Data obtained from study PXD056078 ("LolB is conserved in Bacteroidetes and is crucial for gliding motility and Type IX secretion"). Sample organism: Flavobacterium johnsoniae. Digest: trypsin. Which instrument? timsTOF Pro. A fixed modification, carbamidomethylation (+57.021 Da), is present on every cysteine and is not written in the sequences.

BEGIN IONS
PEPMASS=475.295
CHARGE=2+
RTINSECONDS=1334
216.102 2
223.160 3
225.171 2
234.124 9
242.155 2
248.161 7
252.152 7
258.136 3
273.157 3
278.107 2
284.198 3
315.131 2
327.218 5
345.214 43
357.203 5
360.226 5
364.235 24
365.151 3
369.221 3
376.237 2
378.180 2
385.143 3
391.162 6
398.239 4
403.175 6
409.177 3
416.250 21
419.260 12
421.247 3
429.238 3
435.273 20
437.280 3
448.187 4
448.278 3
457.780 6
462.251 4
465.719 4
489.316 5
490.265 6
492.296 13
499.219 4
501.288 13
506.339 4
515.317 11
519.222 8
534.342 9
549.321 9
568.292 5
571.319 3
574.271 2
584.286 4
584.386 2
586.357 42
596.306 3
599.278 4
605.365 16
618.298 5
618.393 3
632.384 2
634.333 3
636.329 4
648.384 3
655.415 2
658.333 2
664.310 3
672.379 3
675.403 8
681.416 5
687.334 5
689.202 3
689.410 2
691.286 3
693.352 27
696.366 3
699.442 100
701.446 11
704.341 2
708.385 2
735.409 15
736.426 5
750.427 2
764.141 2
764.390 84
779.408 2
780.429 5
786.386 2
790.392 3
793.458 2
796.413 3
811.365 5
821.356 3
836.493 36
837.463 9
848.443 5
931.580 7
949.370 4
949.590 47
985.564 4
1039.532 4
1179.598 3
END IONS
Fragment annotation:
248.161 y2+
284.198 internal LAV
345.214 y3+
364.235 b3+
398.239 y4-H2O+
416.250 y4+
435.273 b4+
515.317 y5+
534.342 b5+
586.357 y6+
699.442 y7+
836.493 y8+
949.590 parent+
Putative peptide: LHLAVAPTK
Assignment confidence: 0.99
Modifications: none
Explained intensity: 43%
Backbone bonds with an ion: 7 of 8
Neutral mass: 948.575 Da